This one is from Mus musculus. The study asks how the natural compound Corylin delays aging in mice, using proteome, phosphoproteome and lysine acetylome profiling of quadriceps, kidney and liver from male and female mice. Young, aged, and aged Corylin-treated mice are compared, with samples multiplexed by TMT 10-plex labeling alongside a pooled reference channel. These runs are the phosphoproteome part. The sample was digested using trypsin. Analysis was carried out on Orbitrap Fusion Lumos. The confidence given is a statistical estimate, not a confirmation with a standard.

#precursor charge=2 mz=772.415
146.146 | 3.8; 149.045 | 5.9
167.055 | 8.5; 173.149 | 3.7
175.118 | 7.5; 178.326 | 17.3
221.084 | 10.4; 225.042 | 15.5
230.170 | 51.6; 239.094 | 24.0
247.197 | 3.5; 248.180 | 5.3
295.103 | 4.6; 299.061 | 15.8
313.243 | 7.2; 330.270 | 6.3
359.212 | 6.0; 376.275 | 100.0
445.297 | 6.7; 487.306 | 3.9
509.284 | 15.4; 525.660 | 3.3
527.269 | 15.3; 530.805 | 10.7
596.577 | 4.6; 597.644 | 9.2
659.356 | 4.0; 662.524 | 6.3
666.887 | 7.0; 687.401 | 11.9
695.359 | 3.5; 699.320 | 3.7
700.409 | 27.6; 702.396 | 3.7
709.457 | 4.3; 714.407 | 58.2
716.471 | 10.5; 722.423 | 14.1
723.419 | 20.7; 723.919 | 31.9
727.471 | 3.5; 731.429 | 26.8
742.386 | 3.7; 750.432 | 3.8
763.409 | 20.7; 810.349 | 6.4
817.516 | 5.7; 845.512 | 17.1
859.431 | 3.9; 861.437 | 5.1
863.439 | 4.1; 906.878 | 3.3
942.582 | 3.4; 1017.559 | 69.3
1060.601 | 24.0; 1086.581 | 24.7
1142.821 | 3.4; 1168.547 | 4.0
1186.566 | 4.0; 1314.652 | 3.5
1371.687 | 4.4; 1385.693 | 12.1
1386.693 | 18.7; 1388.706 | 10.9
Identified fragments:
ion	m/z
y1 +K(tmt)	376.275
y2 +C(triox)	527.269
y4 +GD	699.320
b1 +(tmt)-E	359.212
b2 +K(tmt)	716.471
b3 +E	845.512
b5 +GD	1017.559
b5(2+)	509.284
b6 +C(triox)	1168.547
y5-H2O	810.349
a3	817.516
precursor-H2O(2+)	763.409
internal K(tmt)EGD	659.356
cleaved tag	230.170
Proposed peptide: (tmt)-EK(tmt)EGDC(triox)K(tmt) 90%
PTMs: a TMT 6/10/11-plex tag on the N-terminus, a TMT 6/10/11-plex tag on K2, trioxidation on C6 and a TMT 6/10/11-plex tag on K7; Monoisotopic mass: 1542.8168 Da; Share of listed intensity explained: 38%; Cleavages seen: 5 of 6; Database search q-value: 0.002; Protein: Laminin subunit alpha-2 (Lama2, Q60675); Precursor neutral mass: 1542.815 Da; Residues the ladder does not order: G4-D5